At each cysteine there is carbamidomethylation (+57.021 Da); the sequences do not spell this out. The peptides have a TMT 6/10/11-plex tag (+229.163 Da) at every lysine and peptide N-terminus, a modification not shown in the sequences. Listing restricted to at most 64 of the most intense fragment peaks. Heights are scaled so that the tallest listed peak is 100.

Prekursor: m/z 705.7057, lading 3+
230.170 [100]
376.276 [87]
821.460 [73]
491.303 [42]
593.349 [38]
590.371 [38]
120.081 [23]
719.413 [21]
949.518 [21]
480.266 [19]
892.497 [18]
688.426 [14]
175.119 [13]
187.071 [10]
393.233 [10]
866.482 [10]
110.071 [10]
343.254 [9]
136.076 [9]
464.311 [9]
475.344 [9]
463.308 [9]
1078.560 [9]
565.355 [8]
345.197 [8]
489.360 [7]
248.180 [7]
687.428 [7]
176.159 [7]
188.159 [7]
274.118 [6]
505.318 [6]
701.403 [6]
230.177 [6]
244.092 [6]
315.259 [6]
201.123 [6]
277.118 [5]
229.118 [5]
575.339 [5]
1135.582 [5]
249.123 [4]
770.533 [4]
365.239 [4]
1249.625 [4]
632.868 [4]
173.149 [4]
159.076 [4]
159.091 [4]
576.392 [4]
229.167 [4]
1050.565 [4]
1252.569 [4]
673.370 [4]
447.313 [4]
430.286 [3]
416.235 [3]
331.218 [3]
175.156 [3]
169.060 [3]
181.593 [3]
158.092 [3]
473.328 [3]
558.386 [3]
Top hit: YSLLDAGEGNFEVDK
How sure: 99%
Alternative assignments: n/a
PTMs: only the fixed ones | Molecular formula: C89[13C]8H149N19[15N]2O31 | Share of listed intensity explained: 76% | Bonds covered: 13 of 14 | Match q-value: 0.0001 | Measured neutral mass: 2114.095 Da | Residues the ladder does not order: L4-D5
Fragment matches: tag ion (230.170), y1 (376.276), b5 (821.460), y2 (491.303), b3 (593.349), y3 (590.371), imm(F) (120.081), y4 (719.413), b7 (949.518), b2 (480.266), b6 (892.497), b4-18 (688.426), DA internal (187.071), b1 (393.233), y5 (866.482), imm(Y) (136.076), b8 (1078.560), a3 (565.355), y4-18 (701.403), DAG internal (244.092), SL internal (201.123), FE internal (277.118), LD internal (229.118), b3-18 (575.339), b9 (1135.582), FE-28 internal (249.123), a1 (365.239), b10 (1249.625), DA-28 internal (159.076), a8 (1050.565)

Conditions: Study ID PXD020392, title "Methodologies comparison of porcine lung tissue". The biological source of the sample is Sus scrofa domesticus. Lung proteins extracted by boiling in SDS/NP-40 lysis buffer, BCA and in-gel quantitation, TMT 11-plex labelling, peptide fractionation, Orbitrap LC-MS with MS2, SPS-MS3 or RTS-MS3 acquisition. Recorded for this sample: material: lung tissue; tmt mix: control and hydrogen sulfide inhalation lung samples; fraction: fraction 4. Protease for the digest: trypsin. Setup: Orbitrap Fusion Lumos, HCD.